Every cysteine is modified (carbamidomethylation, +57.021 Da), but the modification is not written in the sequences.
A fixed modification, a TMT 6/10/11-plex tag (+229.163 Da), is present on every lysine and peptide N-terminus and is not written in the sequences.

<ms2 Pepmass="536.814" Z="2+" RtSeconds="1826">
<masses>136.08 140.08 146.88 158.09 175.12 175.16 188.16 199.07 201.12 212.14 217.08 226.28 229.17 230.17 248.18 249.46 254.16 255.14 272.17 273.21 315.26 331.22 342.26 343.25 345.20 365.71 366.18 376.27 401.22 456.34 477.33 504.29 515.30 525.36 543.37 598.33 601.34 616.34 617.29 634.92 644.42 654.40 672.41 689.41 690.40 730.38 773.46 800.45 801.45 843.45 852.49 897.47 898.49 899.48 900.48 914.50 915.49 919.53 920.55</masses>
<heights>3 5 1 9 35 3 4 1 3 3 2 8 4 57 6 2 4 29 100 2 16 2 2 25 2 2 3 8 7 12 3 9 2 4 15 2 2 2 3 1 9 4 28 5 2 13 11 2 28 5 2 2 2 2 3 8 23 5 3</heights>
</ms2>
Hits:
* ILSEEPR | secure, 99%
Formula: C44[13C]4H82N11[15N]O15 | Calculated mass: 1071.6127 Da | Bond coverage: 6 of 6 | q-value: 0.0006 | Observed mass: 1071.613 Da
Ion assignments: 158.09 is y1-NH3, 175.12 is y1, 199.07 is int. SE-H2O, 201.12 is int. LS, 217.08 is int. SE, 230.17 is intact tag, 254.16 is y2-H2O, 255.14 is y2-NH3, 272.17 is y2, 315.26 is a1, 343.25 is b1, 401.22 is y3, 456.34 is b2, 525.36 is b3-H2O, 543.37 is b3, 617.29 is y5, 644.42 is a4, 654.40 is b4-H2O, 672.41 is b4, 773.46 is a5, 801.45 is b5

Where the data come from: Species sampled: Homo sapiens. Recorded for this sample: strain: SaOS-2; material: osteosarcoma cells; tmt mix: MST4 overexpression and empty vector control, three replicates each. Proteins were subjected to digestion with trypsin. Fragmentation by HCD; spectra measured on Orbitrap Fusion.